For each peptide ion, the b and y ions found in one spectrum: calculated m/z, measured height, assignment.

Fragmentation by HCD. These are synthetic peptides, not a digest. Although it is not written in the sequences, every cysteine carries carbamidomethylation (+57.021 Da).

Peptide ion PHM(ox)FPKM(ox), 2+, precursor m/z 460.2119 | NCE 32
-----
166.053; 57 (y1)
235.119; 100 (b2)
294.148; 15 (y2)
382.154; 18 (b3)
391.201; 59 (y3)
411.685; 63 (y6^2)
529.223; 28 (b4)
538.269; 22 (y4)
685.305; 18 (y5)
-----

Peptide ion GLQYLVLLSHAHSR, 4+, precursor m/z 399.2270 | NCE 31
-----
171.113; 18 (b2)
175.119; 14 (y1)
235.627; 1 (y4^2)
262.151; 13 (y2)
299.171; 43 (b3)
304.157; 60 (y5^2)
307.507; 1 (y8^3)
347.673; 74 (y6^2)
399.210; 100 (y3)
404.215; 60 (y7^2)
460.757; 60 (y8^2)
462.235; 21 (b4)
470.247; 78 (y4)
510.291; 17 (y9^2)
566.833; 4 (y10^2)
575.319; 11 (b5)
607.306; 27 (y5)
674.387; 2 (b6)
694.338; 62 (y6)
807.422; 18 (y7)
920.506; 7 (y8)
-----

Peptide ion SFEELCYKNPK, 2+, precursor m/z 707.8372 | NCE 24
-----
147.113; 4 (y1)
235.108; 65 (b2)
244.166; 83 (y2)
358.208; 62 (y3)
364.150; 32 (b3)
461.744; 11 (y7^2)
486.303; 19 (y4)
493.193; 44 (b4)
526.266; 39 (y8^2)
586.258; 3 (b9^2)
590.787; 100 (y9^2)
606.277; 20 (b5)
649.367; 38 (y5)
664.321; 25 (y10^2)
766.308; 16 (b6)
809.397; 95 (y6)
922.482; 68 (y7)
929.371; 15 (b7)
1051.524; 50 (y8)
1057.466; 19 (b8)
1171.509; 57 (b9)
1180.567; 58 (y9)
-----

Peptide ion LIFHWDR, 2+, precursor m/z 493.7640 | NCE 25
-----
175.119; 18 (y1)
227.175; 33 (b2)
290.146; 3 (y2)
307.146; 21 (y4^2)
374.244; 2 (b3)
380.680; 100 (y5^2)
437.222; 26 (y6^2)
476.225; 30 (y3)
511.303; 5 (b4)
613.284; 39 (y4)
697.382; 2 (b5)
760.353; 99 (y5)
812.409; 7 (b6)
873.437; 5 (y6)
-----

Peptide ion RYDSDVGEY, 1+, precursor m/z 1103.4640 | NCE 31
-----
320.172; 9 (b2)
435.199; 66 (b3)
522.231; 7 (b4)
637.258; 100 (b5)
736.326; 7 (b6)
793.348; 4 (b7)
922.390; 23 (b8)
-----

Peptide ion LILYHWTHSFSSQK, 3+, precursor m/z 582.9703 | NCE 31
-----
147.113; 20 (y1)
227.175; 51 (b2)
275.171; 3 (y2)
340.259; 8 (b3)
362.203; 7 (y3)
410.701; 7 (y7^2)
449.235; 11 (y4)
461.225; 2 (y8^2)
532.787; 2 (b8^2)
554.265; 12 (y9^2)
576.303; 2 (b9^2)
596.304; 10 (y5)
622.794; 71 (y10^2)
640.382; 3 (b5)
649.838; 1 (b10^2)
683.336; 26 (y6)
693.354; 2 (b11^2)
704.326; 41 (y11^2)
760.868; 100 (y12^2)
817.410; 20 (y13^2)
820.395; 17 (y7)
921.442; 19 (y8)
927.509; 3 (b7)
1064.568; 1 (b8)
1107.522; 32 (y9)
1244.581; 3 (y10)
-----

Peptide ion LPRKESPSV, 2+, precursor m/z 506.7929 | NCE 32
-----
118.086; 8 (y1)
205.118; 13 (y2)
211.144; 4 (b2)
302.171; 70 (y3)
356.211; 10 (b6^2)
367.245; 7 (b3)
389.203; 12 (y4)
401.725; 2 (y7^2)
404.737; 50 (b7^2)
448.253; 100 (b8^2)
450.251; 61 (y8^2)
495.340; 11 (b4)
624.383; 35 (b5)
646.341; 3 (y6)
711.415; 97 (b6)
802.442; 8 (y7)
808.468; 3 (b7)
895.500; 13 (b8)
899.495; 33 (y8)
-----

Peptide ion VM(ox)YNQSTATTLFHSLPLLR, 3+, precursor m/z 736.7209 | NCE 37
-----
175.119; 35 (y1)
247.111; 71 (b2)
288.203; 5 (y2)
401.287; 3 (y3)
410.174; 7 (b3)
418.261; 18 (y7^2)
491.795; 10 (y8^2)
498.340; 72 (y4)
548.337; 5 (y9^2)
598.861; 9 (y10^2)
611.424; 24 (y5)
649.385; 11 (y11^2)
684.904; 9 (y12^2)
698.456; 93 (y6)
735.427; 11 (y13^2)
778.943; 14 (y14^2)
835.515; 100 (y7)
899.994; 5 (y16^2)
982.583; 95 (y8)
1095.667; 38 (y9)
1196.715; 31 (y10)
1297.763; 34 (y11)
1368.800; 26 (y12)
1469.848; 13 (y13)
1556.880; 13 (y14)
1684.938; 4 (y15)
-----

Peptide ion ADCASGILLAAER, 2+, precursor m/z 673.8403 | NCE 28
-----
175.119; 10 (y1)
187.071; 6 (b2)
304.162; 8 (y2)
347.102; 31 (b3)
375.199; 22 (y3)
418.139; 10 (b4)
446.236; 38 (y4)
505.171; 6 (b5)
559.320; 36 (y5)
562.193; 6 (b6)
580.808; 10 (y11^2)
672.404; 79 (y6)
675.277; 10 (b7)
785.488; 23 (y7)
788.361; 7 (b8)
842.509; 64 (y8)
901.445; 4 (b9)
929.541; 100 (y9)
972.482; 2 (b10)
1000.579; 43 (y10)
1160.609; 6 (y11)
-----

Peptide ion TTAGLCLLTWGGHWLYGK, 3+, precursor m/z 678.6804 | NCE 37
-----
147.113; 59 (y1)
203.103; 86 (b2)
204.134; 73 (y2)
367.198; 86 (y3)
459.235; 12 (y8^2)
480.282; 37 (y4)
552.275; 35 (y9^2)
602.799; 14 (y10^2)
666.361; 49 (y5)
795.898; 12 (y13^2)
803.420; 20 (y6)
860.441; 20 (y7)
917.463; 100 (y8)
1103.542; 65 (y9)
1204.590; 94 (y10)
1317.674; 37 (y11)
1430.758; 18 (y12)
-----